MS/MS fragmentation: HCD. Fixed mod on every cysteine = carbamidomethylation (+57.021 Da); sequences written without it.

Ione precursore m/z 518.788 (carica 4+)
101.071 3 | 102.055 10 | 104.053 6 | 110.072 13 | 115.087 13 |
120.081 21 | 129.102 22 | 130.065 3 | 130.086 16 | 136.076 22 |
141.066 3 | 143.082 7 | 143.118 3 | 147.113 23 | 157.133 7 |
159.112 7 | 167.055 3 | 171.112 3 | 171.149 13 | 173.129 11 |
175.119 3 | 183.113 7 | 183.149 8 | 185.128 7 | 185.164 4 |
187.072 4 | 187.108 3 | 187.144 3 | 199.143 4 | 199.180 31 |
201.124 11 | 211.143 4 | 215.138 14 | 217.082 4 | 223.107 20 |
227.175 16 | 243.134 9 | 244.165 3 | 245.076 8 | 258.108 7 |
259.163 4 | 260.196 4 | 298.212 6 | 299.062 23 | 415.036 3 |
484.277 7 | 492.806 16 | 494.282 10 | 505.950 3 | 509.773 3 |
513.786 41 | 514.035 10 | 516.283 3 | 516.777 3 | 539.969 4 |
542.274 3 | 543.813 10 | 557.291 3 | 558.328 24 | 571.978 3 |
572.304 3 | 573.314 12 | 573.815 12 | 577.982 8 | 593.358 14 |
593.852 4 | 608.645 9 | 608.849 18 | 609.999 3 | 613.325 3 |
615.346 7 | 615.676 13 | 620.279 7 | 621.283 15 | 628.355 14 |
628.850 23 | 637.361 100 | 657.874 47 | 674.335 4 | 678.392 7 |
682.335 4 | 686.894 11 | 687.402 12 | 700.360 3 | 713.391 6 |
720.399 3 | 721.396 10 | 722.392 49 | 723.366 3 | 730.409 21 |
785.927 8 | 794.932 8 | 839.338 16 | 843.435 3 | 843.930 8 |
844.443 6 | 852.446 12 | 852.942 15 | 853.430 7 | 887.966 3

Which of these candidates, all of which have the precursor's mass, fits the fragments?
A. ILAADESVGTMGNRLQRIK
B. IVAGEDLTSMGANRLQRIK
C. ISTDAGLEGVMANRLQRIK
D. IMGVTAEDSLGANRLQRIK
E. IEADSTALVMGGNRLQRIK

Choice A, ILAADESVGTMGNRLQRIK. A count of matched b and y ions gives 14 for A, 5 for B, 3 for C, 5 for D and 4 for E.

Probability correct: 99%
Peak labels: 101.071 [imm. Q], 102.055 [imm. E], 104.053 [imm. M], 129.102 [y1-H2O+], 130.086 [y1-NH3+], 147.113 [y1+], 199.180 [a2+], 227.175 [b2+], 258.108 [internal-AAD], 260.196 [y2+], 298.212 [b3+], 484.277 [b5+], 492.806 [y8++], 558.328 [y9++], 608.849 [y10++], 628.355 [y11-H2O++], 628.850 [y11-NH3++], 637.361 [y11++], 682.335 [b7-H2O+], 686.894 [y12++], 687.402 [y12++ isotope], 730.409 [y13++], 785.927 [y14-H2O++], 794.932 [y14++], 843.435 [y15-H2O++], 843.930 [y15-NH3++], 852.446 [y15++], 852.942 [y15++ isotope], 887.966 [y16++]